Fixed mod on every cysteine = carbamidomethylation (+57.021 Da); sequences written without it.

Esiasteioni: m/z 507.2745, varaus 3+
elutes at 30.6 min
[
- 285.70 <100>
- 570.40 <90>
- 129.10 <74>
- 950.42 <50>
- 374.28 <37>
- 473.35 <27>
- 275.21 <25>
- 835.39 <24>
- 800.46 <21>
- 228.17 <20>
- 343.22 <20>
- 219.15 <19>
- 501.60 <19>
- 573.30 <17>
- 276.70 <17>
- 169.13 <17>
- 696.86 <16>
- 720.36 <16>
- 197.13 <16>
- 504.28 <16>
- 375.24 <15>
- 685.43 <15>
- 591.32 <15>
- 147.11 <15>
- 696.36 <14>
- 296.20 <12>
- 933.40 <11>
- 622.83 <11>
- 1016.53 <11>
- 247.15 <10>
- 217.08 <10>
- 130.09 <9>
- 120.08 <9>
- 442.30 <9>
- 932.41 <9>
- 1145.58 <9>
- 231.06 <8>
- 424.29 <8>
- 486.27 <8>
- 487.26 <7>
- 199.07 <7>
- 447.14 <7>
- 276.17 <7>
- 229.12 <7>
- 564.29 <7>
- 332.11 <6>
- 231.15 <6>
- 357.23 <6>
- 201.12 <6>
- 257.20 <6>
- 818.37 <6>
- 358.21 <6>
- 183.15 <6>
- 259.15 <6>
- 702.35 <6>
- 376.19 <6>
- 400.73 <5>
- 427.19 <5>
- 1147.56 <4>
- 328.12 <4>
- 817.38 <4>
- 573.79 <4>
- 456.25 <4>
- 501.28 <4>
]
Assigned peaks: Imm-F (120.08) | y1-18 (129.10) | y1-17 (130.09) | y1 (147.11) | PV-28 internal (169.13) | PV internal (197.13) | ES-18 internal (199.07) | VE-28 internal (201.12) | ES internal (217.08) | FV-28 internal (219.15) | VK internal (228.17) | VE internal (229.12) | DD internal (231.06) | FV internal (247.15) | y2-18 (257.20) | b2-17 (259.15) | y2 (275.21) | b2 (276.17) | y5^2+ (285.70) | PVV internal (296.20) | DDP internal (328.12) | SED internal (332.11) | y6^2+ (343.22) | b3-18 (357.23) | b3-17 (358.21) | y3 (374.28) | b3 (375.24) | FVE internal (376.19) | y7^2+ (400.73) | PVVK internal (424.29) | DDPV internal (427.19) | SEDD internal (447.14) | y8-18^2+ (456.25) | y4 (473.35) | b4-18 (486.27) | b4-17 (487.26) | precursor-18^3+ (501.28) | precursor-17^3+ (501.60) | b4 (504.28) | y10-18^2+ (564.29) | y5 (570.40) | b5-18 (573.30) | b5 (591.32) | y11^2+ (622.83) | y6 (685.43) | y12^2+ (696.36) | y12^2+ isotope (696.86) | b6-18 (702.35) | b6 (720.36) | y7 (800.46) | b7-18 (817.38) | b7-17 (818.37) | b7 (835.39) | b8-18 (932.41) | b8 (950.42) | y9 (1016.53) | y10 (1145.58)
Candidates:
1. KFVESEDDPVVKK, probability 99%
Mods: none
Molecular formula: C68H110N16O23
Precursor error: +5.7 ppm
Bond coverage: 12 of 12
From protein: Cyclin-dependent kinase-like 4 (CDKL4, Q5MAI5)
Species: Homo sapiens

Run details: Sample: Homo sapiens. Digested with trypsin. The method of fragmentation was HCD.